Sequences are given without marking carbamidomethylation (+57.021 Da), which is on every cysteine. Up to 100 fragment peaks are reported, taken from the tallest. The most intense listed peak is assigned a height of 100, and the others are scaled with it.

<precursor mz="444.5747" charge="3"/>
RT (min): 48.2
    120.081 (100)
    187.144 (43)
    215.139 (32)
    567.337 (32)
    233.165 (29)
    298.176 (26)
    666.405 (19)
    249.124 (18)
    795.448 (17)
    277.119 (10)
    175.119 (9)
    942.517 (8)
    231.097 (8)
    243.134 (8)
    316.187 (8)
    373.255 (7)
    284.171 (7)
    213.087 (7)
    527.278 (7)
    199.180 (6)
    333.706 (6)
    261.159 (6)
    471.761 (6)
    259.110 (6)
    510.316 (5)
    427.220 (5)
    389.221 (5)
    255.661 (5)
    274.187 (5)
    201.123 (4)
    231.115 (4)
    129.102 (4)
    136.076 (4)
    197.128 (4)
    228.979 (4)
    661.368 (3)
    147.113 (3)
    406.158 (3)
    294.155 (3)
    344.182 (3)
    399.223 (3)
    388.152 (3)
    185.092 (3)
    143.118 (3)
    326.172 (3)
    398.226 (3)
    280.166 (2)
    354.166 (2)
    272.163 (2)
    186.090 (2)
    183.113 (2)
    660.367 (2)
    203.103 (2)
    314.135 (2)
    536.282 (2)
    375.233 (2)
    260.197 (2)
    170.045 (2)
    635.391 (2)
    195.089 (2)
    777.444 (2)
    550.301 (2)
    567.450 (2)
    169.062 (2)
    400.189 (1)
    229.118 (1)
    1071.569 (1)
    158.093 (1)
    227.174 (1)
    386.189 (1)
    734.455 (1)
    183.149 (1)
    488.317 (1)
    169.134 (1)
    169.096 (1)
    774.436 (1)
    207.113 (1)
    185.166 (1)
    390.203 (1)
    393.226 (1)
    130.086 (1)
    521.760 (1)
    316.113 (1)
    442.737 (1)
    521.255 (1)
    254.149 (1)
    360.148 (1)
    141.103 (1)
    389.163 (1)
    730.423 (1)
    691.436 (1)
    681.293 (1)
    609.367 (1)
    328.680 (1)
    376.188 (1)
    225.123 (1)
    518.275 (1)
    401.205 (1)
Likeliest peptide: FLEFDVGHIVR (confidence 99%)
PTMs: none
Share of listed intensity explained: 35%
Bond coverage: 5 of 10
Observed mass: 1330.702 Da
Residues the ladder does not order: F1-L2, D5-I9
Explained peaks:
Imm-F	120.081
a2	233.165
y7	795.448
y1	175.119
y8	942.517
y9-H2O^2	527.278
b2	261.159
y8^2	471.761
y7-H2O^2	389.221
y2	274.187
VGH internal	294.155
y7^2	398.226
y9^2	536.282
y7-H2O	777.444
y9	1071.569
y1-NH3	158.093
b3	390.203

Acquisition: Conditions of this sample: organism: Metallosphaera javensis; material: whole cells; treatment: none (host monoculture). The proteins had been digested by trypsin. The measurements used Orbitrap Exploris 480 as the mass spectrometer and HCD for fragmentation.